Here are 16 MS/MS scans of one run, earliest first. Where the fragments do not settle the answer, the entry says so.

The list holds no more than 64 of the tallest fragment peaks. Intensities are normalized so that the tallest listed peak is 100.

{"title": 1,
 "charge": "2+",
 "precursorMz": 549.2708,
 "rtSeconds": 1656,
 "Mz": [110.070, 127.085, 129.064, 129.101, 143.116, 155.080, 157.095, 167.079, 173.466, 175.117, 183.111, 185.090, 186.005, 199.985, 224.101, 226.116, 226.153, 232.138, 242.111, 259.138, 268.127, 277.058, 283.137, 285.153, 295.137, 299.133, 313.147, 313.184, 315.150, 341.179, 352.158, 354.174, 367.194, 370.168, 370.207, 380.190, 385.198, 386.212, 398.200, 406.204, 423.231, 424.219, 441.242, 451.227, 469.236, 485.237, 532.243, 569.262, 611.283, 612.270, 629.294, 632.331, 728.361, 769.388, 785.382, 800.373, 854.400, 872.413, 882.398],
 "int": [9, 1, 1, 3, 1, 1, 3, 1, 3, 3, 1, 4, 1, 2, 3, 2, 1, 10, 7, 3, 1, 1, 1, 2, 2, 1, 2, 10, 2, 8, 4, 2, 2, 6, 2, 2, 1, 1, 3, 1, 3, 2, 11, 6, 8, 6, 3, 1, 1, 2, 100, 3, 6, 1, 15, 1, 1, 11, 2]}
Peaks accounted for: y(1) +R 175.117; y(2) +G 232.138; y(5) +GQD 532.243; y(6) +P 629.294; y(6)++ 315.150; y(7) +V 728.361; y(8) +G 785.382; y(9) +S 872.413; y(10)++ +P 485.237; b(2) +AG 129.064; b(3) +P 226.116; b(4) +S 313.147; b(5) +G 370.168; b(6) +V 469.236; y(6)-H2O 611.283; y(6)-NH3 612.270; y(9)-H2O 854.400; b(4)-H2O 295.137; b(5)-H2O 352.158; b(6)-H2O 451.227; a(4) 285.153; a(6) 441.242; int. GP-CO 127.085; int. GV-CO 129.101; int. GP 155.080; int. GV 157.095; int. PS-H2O 167.079; int. PS 185.090; int. GPS-H2O 224.101; int. GPS 242.111; int. PGQ 283.137; int. GPSG 299.133; int. PSGV 341.179
Best match: AGPSGVPGQDGR
Confidence: 99%
Competing matches: none in contention
Chemical formula: C44H72N16O17
Calculated monoisotopic mass: 1096.5261 Da
Matched intensity: 79%
Stretches of unproven order: A1-G2, G8-D10

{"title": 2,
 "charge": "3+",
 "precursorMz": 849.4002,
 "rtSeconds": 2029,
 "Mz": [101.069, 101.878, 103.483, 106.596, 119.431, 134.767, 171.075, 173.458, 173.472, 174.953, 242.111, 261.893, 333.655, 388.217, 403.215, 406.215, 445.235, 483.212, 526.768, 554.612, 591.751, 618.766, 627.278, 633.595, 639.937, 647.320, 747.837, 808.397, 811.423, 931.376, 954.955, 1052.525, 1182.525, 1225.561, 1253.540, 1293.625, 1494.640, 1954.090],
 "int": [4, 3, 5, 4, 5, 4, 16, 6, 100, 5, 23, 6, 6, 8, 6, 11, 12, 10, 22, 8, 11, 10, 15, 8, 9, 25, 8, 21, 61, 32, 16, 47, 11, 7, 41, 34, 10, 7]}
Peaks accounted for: y(4) 388.217; y(5) +G 445.235; y(9) 811.423; y(9)++ 406.215; y(12) +P(ox)GA 1052.525; y(12)++ 526.768; y(15) +P(ox)GA 1293.625; y(15)++ 647.320; y(19)++ 808.397; b(10) 931.376; b(13)++ +PPG 591.751; b(14) +A 1253.540; b(14)++ 627.278; b(17) +P(ox)GA 1494.640; b(14)-NH3++ 618.766; int. P(ox)G 171.075; int. SGP 242.111; int. P(ox)GAP(ox)GA 483.212
Best match: GDRGETGNSGPPGAP(ox)GAP(ox)GAP(ox)GPVGPSGK
Confidence: 35%
Competing matches: none in contention

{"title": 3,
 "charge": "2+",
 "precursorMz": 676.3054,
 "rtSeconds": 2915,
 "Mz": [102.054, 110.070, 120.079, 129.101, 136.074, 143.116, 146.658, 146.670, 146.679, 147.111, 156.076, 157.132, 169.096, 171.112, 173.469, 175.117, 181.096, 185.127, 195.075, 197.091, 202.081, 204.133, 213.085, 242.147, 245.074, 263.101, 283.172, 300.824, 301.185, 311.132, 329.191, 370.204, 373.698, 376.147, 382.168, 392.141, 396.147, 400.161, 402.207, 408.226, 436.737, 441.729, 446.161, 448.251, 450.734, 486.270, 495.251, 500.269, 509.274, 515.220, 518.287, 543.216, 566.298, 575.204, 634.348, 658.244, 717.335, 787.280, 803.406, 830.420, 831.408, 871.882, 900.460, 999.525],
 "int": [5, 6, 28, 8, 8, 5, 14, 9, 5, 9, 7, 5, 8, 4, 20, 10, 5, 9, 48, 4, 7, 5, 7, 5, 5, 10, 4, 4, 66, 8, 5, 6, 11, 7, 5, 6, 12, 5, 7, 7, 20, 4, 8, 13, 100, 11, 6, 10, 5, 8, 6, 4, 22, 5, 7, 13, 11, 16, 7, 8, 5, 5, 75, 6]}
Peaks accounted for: y(1) +K 147.111; y(3) +GP 301.185; y(7) 717.335; y(8) +L 830.420; b(2) +FD 263.101; b(3) +E 392.141; y(1)-H2O 129.101; y(3)-H2O 283.172; immonium E 102.054; immonium F 120.079
Best match: FDEELTEGEGPK via the M+1 peak
Confidence: 90%
Competing matches: none in contention
Chemical formula: C58H87N13O24
Calculated monoisotopic mass: 1349.5987 Da
Matched intensity: 20%
Protein's organism: Labeo rohita
Stretches of unproven order: F1-D2, T6-E9, G10-P11

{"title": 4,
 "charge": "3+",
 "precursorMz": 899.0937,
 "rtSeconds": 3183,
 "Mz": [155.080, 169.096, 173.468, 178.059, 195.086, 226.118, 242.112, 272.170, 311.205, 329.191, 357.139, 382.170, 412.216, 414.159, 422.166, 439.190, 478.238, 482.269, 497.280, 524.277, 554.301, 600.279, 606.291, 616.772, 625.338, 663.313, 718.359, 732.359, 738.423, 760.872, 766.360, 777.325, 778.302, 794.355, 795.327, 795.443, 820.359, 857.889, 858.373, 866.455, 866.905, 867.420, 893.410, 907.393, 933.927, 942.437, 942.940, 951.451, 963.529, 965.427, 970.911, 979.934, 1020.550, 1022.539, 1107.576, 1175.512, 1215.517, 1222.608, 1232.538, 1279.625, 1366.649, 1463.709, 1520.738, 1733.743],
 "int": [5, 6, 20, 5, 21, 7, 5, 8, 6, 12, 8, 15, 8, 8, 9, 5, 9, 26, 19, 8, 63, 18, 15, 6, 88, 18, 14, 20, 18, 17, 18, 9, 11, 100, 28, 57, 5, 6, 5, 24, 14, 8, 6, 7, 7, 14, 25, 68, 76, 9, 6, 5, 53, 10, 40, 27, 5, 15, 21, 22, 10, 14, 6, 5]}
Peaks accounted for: y(2) +PR 272.170; y(3) +G 329.191; y(5) +PA 497.280; y(6) +G 554.301; y(7) +A 625.338; y(8) +I 738.423; y(9) +G 795.443; y(11) +PA 963.529; y(11)++ 482.269; y(12) +G 1020.550; y(13) +S 1107.576; y(14) +D 1222.608; y(15) +G 1279.625; y(16) +S 1366.649; y(17) +P 1463.709; y(17)++ 732.359; y(18) +G 1520.738; y(18)++ 760.872; y(22)++ 951.451; b(2) +GH 195.086; b(5) +P(ox)GL 478.238; b(6) +Q 606.291; b(7) +G 663.313; b(8) +M 794.355; b(9) +P(ox) 907.393; b(12) +GPN 1175.512; b(13) +G 1232.538; b(13)++ 616.772; y(22)-H2O++ 942.437; y(22)-NH3++ 942.940; b(8)-NH3 777.325; b(13)-NH3 1215.517; b(22)-NH3++ 970.911; a(8) 766.360; parent-NH3+++ 893.410; int. GP 155.080; int. PA 169.096; int. GPA 226.118; int. GPS 242.112; int. PSGD 357.139; int. P(ox)GPN 382.170; int. P(ox)GLQ 412.216; int. P(ox)GPNG 439.190; int. P(ox)GLQGM 600.279
Best match: GHP(ox)GLQGMP(ox)GPNGPSGDSGPAGIAGPAGPR
Confidence: 70%
Competing matches: none in contention

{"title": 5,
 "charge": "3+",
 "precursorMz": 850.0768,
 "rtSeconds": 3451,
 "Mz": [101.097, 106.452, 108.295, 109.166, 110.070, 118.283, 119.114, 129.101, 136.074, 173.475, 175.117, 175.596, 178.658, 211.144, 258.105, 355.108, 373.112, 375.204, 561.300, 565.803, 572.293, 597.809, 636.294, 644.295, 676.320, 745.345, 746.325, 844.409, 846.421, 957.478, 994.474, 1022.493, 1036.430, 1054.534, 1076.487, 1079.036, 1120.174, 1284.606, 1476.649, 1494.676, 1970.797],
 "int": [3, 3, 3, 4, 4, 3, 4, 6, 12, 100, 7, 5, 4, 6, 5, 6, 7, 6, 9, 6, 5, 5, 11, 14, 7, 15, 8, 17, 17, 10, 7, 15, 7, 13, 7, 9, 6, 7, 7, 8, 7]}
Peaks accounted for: y(1) +R 175.117; y(5) 644.295; y(6) +T 745.345; y(7) +V 844.409; y(8) +L 957.478; y(9) +P 1054.534; y(18)++ 1022.493; y(19)++ +L 1079.036; b(3)-H2O 373.112; b(13)-NH3 1476.649; immonium Y 136.074
Best match: ETC(cam)LGQTRPATDYPLVTPNEER via the M+1 peak
Confidence: 90%
Competing matches: none in contention
Chemical formula: C107H171N31O39S
Calculated monoisotopic mass: 2546.2071 Da
Matched intensity: 31%
Stretches of unproven order: E1-C3, G5-Y13, P18-E21

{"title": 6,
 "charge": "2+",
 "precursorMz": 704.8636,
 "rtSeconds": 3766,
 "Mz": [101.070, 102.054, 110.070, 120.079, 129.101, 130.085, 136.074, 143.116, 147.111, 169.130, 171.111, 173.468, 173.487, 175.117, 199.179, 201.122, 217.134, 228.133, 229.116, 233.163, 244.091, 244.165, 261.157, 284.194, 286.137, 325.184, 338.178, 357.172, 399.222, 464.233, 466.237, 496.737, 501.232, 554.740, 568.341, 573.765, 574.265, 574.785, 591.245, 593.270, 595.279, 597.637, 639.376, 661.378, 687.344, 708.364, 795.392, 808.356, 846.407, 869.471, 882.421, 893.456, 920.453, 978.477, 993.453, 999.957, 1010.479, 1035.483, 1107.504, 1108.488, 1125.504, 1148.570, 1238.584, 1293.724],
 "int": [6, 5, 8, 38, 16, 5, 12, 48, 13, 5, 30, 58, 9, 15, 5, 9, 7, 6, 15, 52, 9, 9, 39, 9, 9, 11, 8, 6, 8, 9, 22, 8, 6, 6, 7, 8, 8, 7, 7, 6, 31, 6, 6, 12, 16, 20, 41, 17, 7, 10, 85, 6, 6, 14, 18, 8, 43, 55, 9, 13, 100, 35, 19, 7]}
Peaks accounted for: y(1) +R 175.117; y(2) +Y 338.178; y(3) +Q 466.237; y(4) +E 595.279; y(5) +I 708.364; y(6) +S 795.392; y(7) +S 882.421; y(8) +Q 1010.479; y(9) +D 1125.504; y(10) +I 1238.584; b(2) +GL 171.111; b(3) +I 284.194; b(4) +D 399.222; y(8)-NH3 993.453; y(8)-H2O++ 496.737; y(9)-H2O 1107.504; y(9)-NH3 1108.488; y(9)-NH3++ 554.740; a(2) 143.116; int. SI 201.122; int. ID 229.116; int. DQ 244.091; int. IDQ 357.172; immonium Q 101.070; immonium E 102.054; immonium Y 136.074
Best match: GLIDQSSIEQYR
Confidence: 90%
Competing matches: none in contention
Chemical formula: C60H97N17O22
Calculated monoisotopic mass: 1407.6994 Da
Matched intensity: 52%
Stretches of unproven order: G1-L2

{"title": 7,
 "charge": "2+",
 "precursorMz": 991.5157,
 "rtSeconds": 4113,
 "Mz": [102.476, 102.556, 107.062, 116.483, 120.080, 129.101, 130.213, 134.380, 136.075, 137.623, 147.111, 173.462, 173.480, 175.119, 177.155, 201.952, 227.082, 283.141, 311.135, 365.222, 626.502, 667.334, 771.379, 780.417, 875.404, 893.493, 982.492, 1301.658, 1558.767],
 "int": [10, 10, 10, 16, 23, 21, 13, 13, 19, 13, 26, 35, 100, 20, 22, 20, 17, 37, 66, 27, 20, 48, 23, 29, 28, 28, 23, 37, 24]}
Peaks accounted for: y(1) +K 147.111; y(6) 667.334; y(7) +L 780.417; y(8) +L 893.493; b(2) +YF 311.135; b(7) 875.404; y(1)-H2O 129.101; a(2) 283.141; parent-NH3++ 982.492; immonium F 120.080; immonium Y 136.075
Best match: YFIEQGHNVLLSQSFAK via the M+1 peak
Confidence: 85%
Competing matches: none in contention
Chemical formula: C92H137N23O26
Calculated monoisotopic mass: 1980.0105 Da
Matched intensity: 45%
Stretches of unproven order: Y1-F2, I3-H7, N8-V9, S12-A16

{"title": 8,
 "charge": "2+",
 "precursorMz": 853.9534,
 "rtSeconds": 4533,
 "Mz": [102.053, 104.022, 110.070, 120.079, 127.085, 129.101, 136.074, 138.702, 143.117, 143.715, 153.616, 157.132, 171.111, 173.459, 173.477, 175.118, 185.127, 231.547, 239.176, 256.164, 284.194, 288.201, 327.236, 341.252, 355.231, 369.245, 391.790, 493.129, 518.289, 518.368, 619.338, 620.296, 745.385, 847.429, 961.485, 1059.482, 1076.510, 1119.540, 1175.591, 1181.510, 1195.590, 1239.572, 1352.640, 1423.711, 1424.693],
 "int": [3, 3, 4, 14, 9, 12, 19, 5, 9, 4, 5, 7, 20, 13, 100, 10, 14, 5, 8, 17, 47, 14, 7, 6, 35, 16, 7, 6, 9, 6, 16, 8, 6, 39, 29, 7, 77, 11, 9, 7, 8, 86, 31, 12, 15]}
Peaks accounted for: y(1) +R 175.118; y(2) +I 288.201; y(4) +TE 518.289; y(5) +T 619.338; y(8) +NEV 961.485; y(9) +N(deam) 1076.510; y(10) +Y 1239.572; y(10)++ 620.296; b(2) +VA 171.111; b(3) +L 284.194; b(4) +A 355.231; y(9)-NH3 1059.482; a(2) 143.117; a(4) 327.236; int. AL-CO 157.132; int. AL 185.127; int. ALA 256.164; int. ALAL 369.245; immonium E 102.053; immonium Y 136.074
Best match: VALALYN(deam)NEVTTEIR
Confidence: 98%
Competing matches: none in contention
Chemical formula: C75H123N19O26
Calculated monoisotopic mass: 1705.8887 Da
Matched intensity: 57%
Protein's organism: Labeo rohita
Stretches of unproven order: V1-A2, N8-V10, T12-E13

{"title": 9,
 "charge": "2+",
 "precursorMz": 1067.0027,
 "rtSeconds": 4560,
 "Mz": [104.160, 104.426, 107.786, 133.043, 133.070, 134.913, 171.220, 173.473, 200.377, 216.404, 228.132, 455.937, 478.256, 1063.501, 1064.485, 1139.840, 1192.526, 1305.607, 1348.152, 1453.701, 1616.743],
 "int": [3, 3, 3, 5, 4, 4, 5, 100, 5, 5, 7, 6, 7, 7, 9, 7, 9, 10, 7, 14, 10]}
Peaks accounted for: y(4) 478.256; y(9) 1063.501; y(10) +E 1192.526; y(11) +L 1305.607; b(2) +VQ 228.132
Best match: VQSAMYFLENEQDVTTTR via the M+1 peak
Confidence: 90%
Competing matches: none in contention
Chemical formula: C91H142N24O33S
Calculated monoisotopic mass: 2130.9892 Da
Matched intensity: 17%
Stretches of unproven order: V1-Q2, S3-F7, N10-V14, T15-R18

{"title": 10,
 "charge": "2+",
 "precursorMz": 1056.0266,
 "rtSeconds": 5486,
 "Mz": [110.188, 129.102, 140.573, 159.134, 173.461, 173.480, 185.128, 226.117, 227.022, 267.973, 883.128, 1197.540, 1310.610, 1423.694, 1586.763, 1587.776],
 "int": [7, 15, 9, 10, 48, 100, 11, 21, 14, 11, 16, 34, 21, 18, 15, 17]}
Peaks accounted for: y(10) 1197.540; y(11) +I 1310.610; y(12) +I 1423.694; y(13) +Y 1586.763; b(2) +AL 185.128; y(1)-H2O 129.102; y(13) isotope 1587.776
Best match: ALN(deam)PQYIIGEEYLEC(cam)VAK
Confidence: 50%
Competing matches: ALNPQYIIGEEYLEC(cam)VAK via the M+1 peak (confidence 30%); ALNPQ(deam)YIIGEEYLEC(cam)VAK (confidence 5%)

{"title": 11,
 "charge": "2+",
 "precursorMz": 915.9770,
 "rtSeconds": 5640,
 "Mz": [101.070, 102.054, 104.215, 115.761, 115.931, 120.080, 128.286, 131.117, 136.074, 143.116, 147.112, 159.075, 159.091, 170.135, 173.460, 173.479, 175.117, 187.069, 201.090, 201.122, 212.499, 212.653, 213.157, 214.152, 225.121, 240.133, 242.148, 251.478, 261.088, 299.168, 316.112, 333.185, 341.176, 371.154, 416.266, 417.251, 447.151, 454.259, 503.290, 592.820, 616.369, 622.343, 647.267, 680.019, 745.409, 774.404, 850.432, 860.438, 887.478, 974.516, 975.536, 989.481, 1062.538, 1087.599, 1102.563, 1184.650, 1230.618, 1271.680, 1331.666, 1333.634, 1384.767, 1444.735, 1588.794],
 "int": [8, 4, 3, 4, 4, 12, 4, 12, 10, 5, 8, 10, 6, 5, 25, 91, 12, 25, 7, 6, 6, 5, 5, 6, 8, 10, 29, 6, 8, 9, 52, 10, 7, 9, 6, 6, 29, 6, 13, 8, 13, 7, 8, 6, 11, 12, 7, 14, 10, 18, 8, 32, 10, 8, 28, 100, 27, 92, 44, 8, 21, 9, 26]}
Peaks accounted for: y(1) +R 175.117; y(4) +SQL 503.290; y(5) +L 616.369; y(6) +E 745.409; y(7) +D 860.438; y(8) +E 989.481; y(9) +L 1102.563; y(10) +Q 1230.618; y(11) +T 1331.666; y(12) +L 1444.735; y(14) +GS 1588.794; b(2) +LQ 242.148; b(3) +G 299.168; b(2)-NH3 225.121; a(2) 214.152; immonium Q 101.070; immonium E 102.054
Best match: LQGSLTQLEDELSQLR via the M+1 peak
Confidence: 90%
Competing matches: none in contention
Chemical formula: C77H132N22O29
Calculated monoisotopic mass: 1828.9531 Da
Matched intensity: 29%
Protein's organism: Labeo rohita
Stretches of unproven order: L1-Q2, S13-L15

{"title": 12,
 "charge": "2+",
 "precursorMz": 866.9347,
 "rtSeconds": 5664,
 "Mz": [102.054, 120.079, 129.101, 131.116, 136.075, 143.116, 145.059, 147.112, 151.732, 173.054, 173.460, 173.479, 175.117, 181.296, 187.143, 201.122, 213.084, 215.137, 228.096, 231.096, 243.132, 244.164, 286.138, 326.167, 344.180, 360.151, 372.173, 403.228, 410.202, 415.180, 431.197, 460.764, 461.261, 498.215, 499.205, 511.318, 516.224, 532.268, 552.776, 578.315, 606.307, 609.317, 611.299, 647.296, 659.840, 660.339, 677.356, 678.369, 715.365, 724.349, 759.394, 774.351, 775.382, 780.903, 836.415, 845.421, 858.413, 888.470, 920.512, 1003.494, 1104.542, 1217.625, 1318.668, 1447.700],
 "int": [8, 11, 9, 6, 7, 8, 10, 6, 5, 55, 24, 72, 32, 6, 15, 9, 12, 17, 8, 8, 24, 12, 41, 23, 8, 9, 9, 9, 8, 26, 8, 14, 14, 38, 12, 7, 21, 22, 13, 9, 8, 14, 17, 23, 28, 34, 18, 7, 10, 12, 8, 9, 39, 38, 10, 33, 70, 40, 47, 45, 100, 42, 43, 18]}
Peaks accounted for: y(1) +R 175.117; y(3) +LD 403.228; y(4) +E 532.268; y(5) +D 647.296; y(6) +K 775.382; y(7) +L 888.470; y(8) +D 1003.494; y(9) +T 1104.542; y(9)++ 552.776; y(10) +L 1217.625; y(10)++ 609.317; y(11) +T 1318.668; y(11)++ 659.840; y(12) +E 1447.700; y(13)++ +L 780.903; b(1) +(carb)-E 173.054; b(2) +L 286.138; b(3) +E 415.180; b(4) +T 516.224; b(4)-H2O 498.215; b(5)-H2O 611.299; a(1) 145.059; parent-NH3++ 858.413; int. TL-CO 187.143; int. ET-H2O 213.084; int. TL 215.137; int. ET 231.096; int. LE 243.132; int. LET-H2O 326.167; int. LET 344.180; immonium E 102.054; y(11)++ isotope 660.339
Best match: (carb)-ELETLTDLKDELDR
Confidence: 90%
Competing matches: none in contention
Chemical formula: C72H121N19O30
Calculated monoisotopic mass: 1731.8527 Da
Matched intensity: 68%
Stretches of unproven order: L12-D13

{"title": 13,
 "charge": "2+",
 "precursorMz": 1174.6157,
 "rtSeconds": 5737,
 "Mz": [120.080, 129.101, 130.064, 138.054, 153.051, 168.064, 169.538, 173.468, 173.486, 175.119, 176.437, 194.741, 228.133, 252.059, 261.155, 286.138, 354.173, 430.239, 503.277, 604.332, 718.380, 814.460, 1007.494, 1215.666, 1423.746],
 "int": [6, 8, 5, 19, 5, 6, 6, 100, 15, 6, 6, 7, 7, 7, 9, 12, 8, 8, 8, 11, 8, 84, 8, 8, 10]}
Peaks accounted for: y(2) +NK 261.155; y(4) +LE 503.277; y(5) +T 604.332; y(7) +PL 814.460; b(3) +DGL 286.138; y(1)-H2O 129.101
Best match: DGLATSGTTSLESSLIPLTLENK via the M+1 peak
Confidence: 60%
Competing matches: none in contention

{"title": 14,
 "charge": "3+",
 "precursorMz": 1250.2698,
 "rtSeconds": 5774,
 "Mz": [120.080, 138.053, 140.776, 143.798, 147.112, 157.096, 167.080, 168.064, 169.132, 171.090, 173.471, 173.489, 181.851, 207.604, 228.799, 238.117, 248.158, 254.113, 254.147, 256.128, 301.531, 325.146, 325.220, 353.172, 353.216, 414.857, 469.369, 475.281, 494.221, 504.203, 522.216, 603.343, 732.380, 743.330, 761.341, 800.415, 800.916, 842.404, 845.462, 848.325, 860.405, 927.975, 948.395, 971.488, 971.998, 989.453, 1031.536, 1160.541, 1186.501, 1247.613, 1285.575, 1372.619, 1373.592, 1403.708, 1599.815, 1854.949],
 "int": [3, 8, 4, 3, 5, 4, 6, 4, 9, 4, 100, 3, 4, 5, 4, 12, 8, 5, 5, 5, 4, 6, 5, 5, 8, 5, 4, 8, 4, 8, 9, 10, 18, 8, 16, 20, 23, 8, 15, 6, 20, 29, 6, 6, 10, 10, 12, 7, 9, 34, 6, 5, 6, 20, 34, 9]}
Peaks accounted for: y(1) +K 147.112; y(2) +T 248.158; y(4) +NL 475.281; y(5) +Q 603.343; y(6) +E 732.380; y(7) +L 845.462; y(8) +W 1031.536; y(10) +SE 1247.613; y(12) +GV 1403.708; y(14) +PV 1599.815; y(14)++ 800.415; y(17) +PSA 1854.949; y(17)++ 927.975; y(18)++ +S 971.488; b(5) 522.216; b(8) +PAA 761.341; b(9) +V 860.405; b(10) +E 989.453; b(5)-H2O 504.203; b(8)-H2O 743.330; b(9)-H2O 842.404; a(5) 494.221; int. VG 157.096; int. PSA-H2O 238.117; int. PVG 254.147; int. PSA 256.128; int. PVGV 353.216; immonium F 120.080; y(14)++ isotope 800.916; y(18)++ isotope 971.998
Best match: GTSFEPAAVEGGSATSEEVSPSAPVGVSEWLEQNLTK via the M+1 peak
Confidence: 90%
Competing matches: none in contention
Chemical formula: C162H251N41O61
Calculated monoisotopic mass: 3746.7799 Da
Matched intensity: 62%
Stretches of unproven order: G1-E5, P6-A8, G11-V19, P21-A23, P24-V25, G26-V27, S28-E29, N34-L35

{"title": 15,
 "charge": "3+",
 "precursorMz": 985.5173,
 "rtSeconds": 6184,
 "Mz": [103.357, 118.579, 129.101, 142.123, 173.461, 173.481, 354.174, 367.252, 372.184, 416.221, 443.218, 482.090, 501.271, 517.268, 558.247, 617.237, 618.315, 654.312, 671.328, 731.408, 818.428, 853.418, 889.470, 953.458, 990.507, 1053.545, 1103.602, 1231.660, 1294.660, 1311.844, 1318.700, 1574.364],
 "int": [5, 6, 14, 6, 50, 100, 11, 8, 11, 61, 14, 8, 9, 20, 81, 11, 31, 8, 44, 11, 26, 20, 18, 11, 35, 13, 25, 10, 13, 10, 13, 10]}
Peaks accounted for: y(4) 416.221; y(5) +T 517.268; y(6) +T 618.315; y(7) +L 731.408; y(8) +S 818.428; y(9) +A 889.470; y(10) +T 990.507; y(11) +L 1103.602; y(12) +Q 1231.660; y(13) +S 1318.700; b(4) 372.184; b(5) +A 443.218; b(6) +D 558.247; b(7) +I 671.328; b(4)-H2O 354.174; a(1) 129.101
Best match: (cam)-VGSAADIPLDIGELDLSQLTASLTTPSGR
Confidence: 75%
Competing matches: none in contention

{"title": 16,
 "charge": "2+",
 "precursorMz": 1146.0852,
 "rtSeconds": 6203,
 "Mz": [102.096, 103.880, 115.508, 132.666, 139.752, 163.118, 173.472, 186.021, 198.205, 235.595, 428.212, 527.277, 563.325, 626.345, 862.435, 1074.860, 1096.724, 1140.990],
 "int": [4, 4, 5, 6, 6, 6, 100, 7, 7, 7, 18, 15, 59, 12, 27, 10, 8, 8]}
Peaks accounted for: y(5) 563.325; y(8) +PSD 862.435; b(4) 428.212; b(5) +V 527.277; b(6) +V 626.345
Best match: (carb)-GLVDVVSNIDQFVPSDPPPPR
Confidence: 35%
Competing matches: none in contention

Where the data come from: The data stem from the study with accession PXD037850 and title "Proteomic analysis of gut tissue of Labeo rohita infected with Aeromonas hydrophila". The sample under study is from Labeo rohita. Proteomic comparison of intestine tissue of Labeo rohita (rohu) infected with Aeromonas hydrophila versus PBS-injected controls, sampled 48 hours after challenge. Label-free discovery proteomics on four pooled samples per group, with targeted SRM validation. Conditions of this sample: material: intestine tissue; treatment: vehicle (PBS injection); time: 48 hours post infection. Digestion enzyme: trypsin. Fragmentation by HCD; spectra measured on Orbitrap Fusion.